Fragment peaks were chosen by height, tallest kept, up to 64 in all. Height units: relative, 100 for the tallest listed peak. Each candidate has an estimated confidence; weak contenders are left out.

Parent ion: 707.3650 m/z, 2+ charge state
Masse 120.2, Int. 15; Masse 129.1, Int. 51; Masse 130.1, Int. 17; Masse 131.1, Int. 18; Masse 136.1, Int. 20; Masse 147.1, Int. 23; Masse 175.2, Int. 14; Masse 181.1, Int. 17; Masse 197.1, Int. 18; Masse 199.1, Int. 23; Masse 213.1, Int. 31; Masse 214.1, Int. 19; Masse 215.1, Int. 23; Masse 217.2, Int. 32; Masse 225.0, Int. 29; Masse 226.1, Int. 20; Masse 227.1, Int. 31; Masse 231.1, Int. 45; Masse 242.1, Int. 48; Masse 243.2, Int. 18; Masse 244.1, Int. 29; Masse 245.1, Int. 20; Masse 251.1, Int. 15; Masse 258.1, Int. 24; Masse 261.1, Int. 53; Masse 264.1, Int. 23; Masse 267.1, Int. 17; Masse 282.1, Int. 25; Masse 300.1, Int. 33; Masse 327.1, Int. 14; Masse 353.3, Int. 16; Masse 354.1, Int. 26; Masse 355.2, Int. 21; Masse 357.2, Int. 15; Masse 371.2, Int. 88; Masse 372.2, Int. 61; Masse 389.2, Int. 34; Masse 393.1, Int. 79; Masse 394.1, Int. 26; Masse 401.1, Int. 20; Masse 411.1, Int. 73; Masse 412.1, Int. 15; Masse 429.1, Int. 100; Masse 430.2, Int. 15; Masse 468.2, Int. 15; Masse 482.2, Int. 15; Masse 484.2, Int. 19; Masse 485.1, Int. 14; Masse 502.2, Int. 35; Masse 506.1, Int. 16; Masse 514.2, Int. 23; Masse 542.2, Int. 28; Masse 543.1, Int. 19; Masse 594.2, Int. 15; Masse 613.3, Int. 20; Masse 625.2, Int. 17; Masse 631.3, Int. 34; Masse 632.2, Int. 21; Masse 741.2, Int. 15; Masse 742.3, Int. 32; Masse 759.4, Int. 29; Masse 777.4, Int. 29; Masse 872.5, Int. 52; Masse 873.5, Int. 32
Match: (-17.03)-QSTEILQELQNK, 99%
Chemical formula: C60H100N16O23 | Calculated monoisotopic mass: 1412.7147 Da | Precursor mass error: +0.5 ppm | Source protein: Endophilin-A3 (Sh3gl3, O35180) | Protein's organism: Rattus norvegicus | Precursor neutral mass: 1412.715 Da
What each peak is: 129.1 is y1-H2O; 147.1 is y1; 181.1 is b2-H2O; 199.1 is b2; 261.1 is y2; 282.1 is b3-H2O; 300.1 is b3; 371.2 is y3-H2O; 389.2 is y3; 401.1 is a4; 411.1 is b4-H2O; 429.1 is b4; 430.2 is b4 iso1; 502.2 is y4; 514.2 is a5; 542.2 is b5; 613.3 is y5-H2O; 631.3 is y5; 759.4 is y6; 872.5 is y7; 873.5 is y7 iso1

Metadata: The origin of the sample is Rattus norvegicus. Instrument | Orbitrap Fusion Lumos. Expect fragment mass errors of up to 0.5 m/z.